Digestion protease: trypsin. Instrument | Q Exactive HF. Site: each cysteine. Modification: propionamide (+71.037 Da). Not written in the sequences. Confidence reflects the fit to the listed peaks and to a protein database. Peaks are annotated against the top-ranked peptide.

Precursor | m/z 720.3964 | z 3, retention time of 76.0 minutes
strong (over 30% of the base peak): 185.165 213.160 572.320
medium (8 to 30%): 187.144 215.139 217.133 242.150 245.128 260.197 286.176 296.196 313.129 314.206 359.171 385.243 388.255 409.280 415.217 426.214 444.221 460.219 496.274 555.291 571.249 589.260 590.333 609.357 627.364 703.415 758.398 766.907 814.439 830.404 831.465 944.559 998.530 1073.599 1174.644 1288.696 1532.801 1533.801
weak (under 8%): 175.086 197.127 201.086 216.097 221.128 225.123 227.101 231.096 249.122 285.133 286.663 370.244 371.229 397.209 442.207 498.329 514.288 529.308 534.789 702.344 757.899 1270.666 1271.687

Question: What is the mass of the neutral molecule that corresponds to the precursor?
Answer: 2158.167 Da. Working: subtract the proton mass 1.00728 from the m/z, then multiply by 3.

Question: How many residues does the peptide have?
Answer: The peptide is 18 residues long.

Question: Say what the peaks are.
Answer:
ion	m/z
y_2	260.197
y_3	388.255
y_4	590.333
y_5	703.415
y_6	831.465
y_7	944.559
y_8	1073.599
y_9	1174.644
y_10	1288.696
y_12	1532.801
y_12++	766.907
b_2	213.160
b_3	314.206
b_5	498.329
b_6	627.364
y_3-H2O	370.244
y_3-NH3	371.229
y_4-H2O	572.320
y_6-NH3	814.439
y_10-H2O	1270.666
y_12-H2O++	757.899
y_12-NH3++	758.398
b_3-H2O	296.196
b_4-H2O	409.280
b_6-H2O	609.357
a_2	185.165
int TI-CO	187.144
int TI-H2O	197.127
int AE	201.086
int TI	215.139
int NT	216.097
int PF-CO	217.133
int EP	227.101
int TE	231.096
int LQ	242.150
int PF	245.128
int TIA	286.176
int PFN	359.171
int VTIA	385.243
int TIAE	415.217
int QLW[Oxidation]	444.221
int PFNT	460.219
int PFNTE	589.260
int PFNTEL	702.344
y_12 iso1	1533.801

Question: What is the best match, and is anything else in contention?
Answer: IVTIAEPFNTELQLW[Oxidation]QIK (confidence 90%)